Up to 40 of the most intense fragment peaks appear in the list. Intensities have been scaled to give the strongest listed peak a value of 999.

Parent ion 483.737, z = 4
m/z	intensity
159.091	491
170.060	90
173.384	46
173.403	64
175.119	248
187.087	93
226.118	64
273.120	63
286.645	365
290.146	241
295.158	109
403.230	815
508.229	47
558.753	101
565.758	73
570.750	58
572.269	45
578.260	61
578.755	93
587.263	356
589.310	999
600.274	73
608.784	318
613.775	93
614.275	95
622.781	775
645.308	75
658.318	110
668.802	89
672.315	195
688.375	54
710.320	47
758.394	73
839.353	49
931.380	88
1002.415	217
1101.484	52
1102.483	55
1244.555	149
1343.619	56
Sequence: NKYEVDHETGAVWLDR
ID confidence: 0.99
PTMs: none | Formula: C85H126N24O28 | Monoisotopic mass: 1930.9173 Da | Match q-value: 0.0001 | From protein: Inorganic pyrophosphatase (ppa, A0A0D8FST2) | Location: 16-31 | Organism: Ferrimicrobium acidiphilum | Stretches of unproven order: N1-E8
Identified fragments:
m/z 159.09: imm W
m/z 175.12: y1
m/z 226.12: b2-NH3
m/z 273.12: y2-NH3
m/z 286.65: y4-NH3^2+
m/z 290.15: y2
m/z 295.16: y4^2+
m/z 403.23: y3
m/z 508.23: b8^2+
m/z 558.75: b9^2+
m/z 578.26: b10-H2O^2+
m/z 587.26: b10^2+
m/z 589.31: y4
m/z 613.78: b11-H2O^2+
m/z 614.28: b11-H2O^2+ isotope
m/z 622.78: b11^2+
m/z 672.32: b12^2+
m/z 688.38: y5
m/z 1244.56: b11
m/z 1343.62: b12

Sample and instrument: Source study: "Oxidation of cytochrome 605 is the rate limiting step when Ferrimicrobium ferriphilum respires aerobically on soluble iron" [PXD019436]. Sample from Ferrimicrobium acidiphilum DSM 19497. Digested with trypsin. The instrument in this experiment was Orbitrap Fusion; ions were fragmented by HCD.